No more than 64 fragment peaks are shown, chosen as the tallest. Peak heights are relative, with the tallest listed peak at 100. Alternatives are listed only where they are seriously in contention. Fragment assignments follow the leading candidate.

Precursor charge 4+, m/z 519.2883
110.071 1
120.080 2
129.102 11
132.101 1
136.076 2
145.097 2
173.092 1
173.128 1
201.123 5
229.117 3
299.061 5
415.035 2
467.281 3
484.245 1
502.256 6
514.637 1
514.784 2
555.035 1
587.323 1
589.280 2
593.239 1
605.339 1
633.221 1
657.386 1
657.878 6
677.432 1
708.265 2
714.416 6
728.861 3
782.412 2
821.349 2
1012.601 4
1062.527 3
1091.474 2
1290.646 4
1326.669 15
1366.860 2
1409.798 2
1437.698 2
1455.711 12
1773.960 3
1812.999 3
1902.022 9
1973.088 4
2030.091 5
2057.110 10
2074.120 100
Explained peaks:
y5	593.239
y6 +D	708.265
y7 +L	821.349
y9 +IK	1062.527
y10++ +D	589.280
y11 +L	1290.646
y16	1902.022
y17 +A	1973.088
b2 +TA	173.092
b9	1012.601
b12 +IKL	1366.860
b16	1812.999
a2	145.097
prec-H2O++++	514.784
prec	2074.120
ID: TAKLIEKLDIKLDSEDKD, confident
Modifications: none; Molecular formula: C90H156N22O33; Precursor mass error: +1.7 ppm; Share of listed intensity explained: 54%; Bond coverage: 9 of 17; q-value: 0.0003; From protein: Elongation factor 2 (EEF2, Q3SYU2); Protein positions: 312-329; Taxon: Bos taurus; Precursor neutral mass: 2073.124 Da; Order not shown by the fragments: K3-K7, I10-K11, S14-D16, K17-D18

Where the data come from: The specimen is from Bos taurus. The experiment did not involve protease digestion of the sample.